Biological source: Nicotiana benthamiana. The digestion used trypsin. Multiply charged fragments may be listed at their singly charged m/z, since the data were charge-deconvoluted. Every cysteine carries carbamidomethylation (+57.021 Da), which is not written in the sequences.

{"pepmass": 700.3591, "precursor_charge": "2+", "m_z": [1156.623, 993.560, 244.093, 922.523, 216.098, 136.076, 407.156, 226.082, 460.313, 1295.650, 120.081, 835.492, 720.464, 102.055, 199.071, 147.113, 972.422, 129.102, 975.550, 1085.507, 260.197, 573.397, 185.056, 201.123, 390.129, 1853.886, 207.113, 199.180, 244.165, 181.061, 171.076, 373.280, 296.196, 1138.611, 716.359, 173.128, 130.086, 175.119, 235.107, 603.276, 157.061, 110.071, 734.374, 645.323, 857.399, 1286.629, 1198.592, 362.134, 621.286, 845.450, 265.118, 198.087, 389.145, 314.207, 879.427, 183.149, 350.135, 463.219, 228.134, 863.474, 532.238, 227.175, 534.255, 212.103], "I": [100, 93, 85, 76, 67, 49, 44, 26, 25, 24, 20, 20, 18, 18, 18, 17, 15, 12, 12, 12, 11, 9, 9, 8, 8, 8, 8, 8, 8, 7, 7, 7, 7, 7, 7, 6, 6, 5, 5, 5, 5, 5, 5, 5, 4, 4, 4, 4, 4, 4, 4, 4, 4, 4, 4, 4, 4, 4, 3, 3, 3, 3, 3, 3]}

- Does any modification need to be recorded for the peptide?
  No.

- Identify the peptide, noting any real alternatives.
  NEYASDFLSLLK - 99%

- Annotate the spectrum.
  147.113  y1
260.197  y2
373.280  y3
460.313  y4
573.397  y5
720.464  y6
835.492  y7
922.523  y8
993.560  y9
1156.623  y10
244.093  b2
407.156  b3
129.102  y1-H2O
130.086  y1-NH3
975.550  y9-H2O
1138.611  y10-H2O
226.082  b2-H2O
389.145  b3-H2O
390.129  b3-NH3
216.098  a2
173.128  int LS-CO
199.180  int LL-CO
201.123  int LS
207.113  int YA-CO
227.175  int LL
235.107  int YA
296.196  int LSL-H2O
314.207  int LSL
350.135  int SDF
463.219  int SDFL
102.055  imm. E
120.081  imm. F
136.076  imm. Y

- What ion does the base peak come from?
  m/z 1156.623 is y10: the last 10 residues (YASDFLSLLK), charge 1+.